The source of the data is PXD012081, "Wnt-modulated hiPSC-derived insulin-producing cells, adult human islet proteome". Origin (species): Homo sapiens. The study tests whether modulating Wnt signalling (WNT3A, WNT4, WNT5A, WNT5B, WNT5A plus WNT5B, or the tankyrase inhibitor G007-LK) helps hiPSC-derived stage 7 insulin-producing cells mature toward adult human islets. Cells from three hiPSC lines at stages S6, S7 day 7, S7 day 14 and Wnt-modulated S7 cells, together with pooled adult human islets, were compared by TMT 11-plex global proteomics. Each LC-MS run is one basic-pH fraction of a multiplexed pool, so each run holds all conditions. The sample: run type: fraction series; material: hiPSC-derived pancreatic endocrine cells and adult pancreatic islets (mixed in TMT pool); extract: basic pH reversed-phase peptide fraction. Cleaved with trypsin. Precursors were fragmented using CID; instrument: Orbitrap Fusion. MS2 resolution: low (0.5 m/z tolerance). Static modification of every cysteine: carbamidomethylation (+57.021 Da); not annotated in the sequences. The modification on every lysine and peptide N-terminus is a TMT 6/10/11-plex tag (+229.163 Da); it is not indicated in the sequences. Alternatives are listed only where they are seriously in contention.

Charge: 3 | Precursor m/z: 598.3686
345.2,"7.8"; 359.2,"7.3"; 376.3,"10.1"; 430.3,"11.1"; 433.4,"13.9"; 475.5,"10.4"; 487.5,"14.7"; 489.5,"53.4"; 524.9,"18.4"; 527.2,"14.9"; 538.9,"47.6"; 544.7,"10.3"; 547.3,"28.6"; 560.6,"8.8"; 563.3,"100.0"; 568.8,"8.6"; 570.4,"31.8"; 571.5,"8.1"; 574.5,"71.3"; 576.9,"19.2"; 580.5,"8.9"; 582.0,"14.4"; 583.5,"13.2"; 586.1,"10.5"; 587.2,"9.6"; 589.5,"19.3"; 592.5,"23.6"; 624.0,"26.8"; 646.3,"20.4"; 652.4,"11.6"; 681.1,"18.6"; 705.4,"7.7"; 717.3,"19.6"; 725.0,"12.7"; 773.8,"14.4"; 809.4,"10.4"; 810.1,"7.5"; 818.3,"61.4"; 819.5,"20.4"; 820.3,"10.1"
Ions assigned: {"y1 +K": 376.3, "y2 +G": 433.4, "y3 +N": 547.3, "y4 +V": 646.3, "y5 +A": 717.3, "y9²⁺": 725.0, "b1 +D": 345.2, "b4²⁺ +KFQ": 489.5, "b5²⁺ +V": 538.9, "b6²⁺ +A": 574.5, "b7²⁺ +V": 624.0, "b8²⁺ +N": 681.1, "p-H2O³⁺": 592.5}
Possible identities:
  DKFQVAVNGK: firm, 99%
Modified residues: only the fixed ones; Chemical formula: C73[13C]12H140N17[15N]3O21; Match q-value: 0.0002; Protein's organism: Homo sapiens; Neutral mass: 1792.084 Da; Order taken from the database: K2-Q4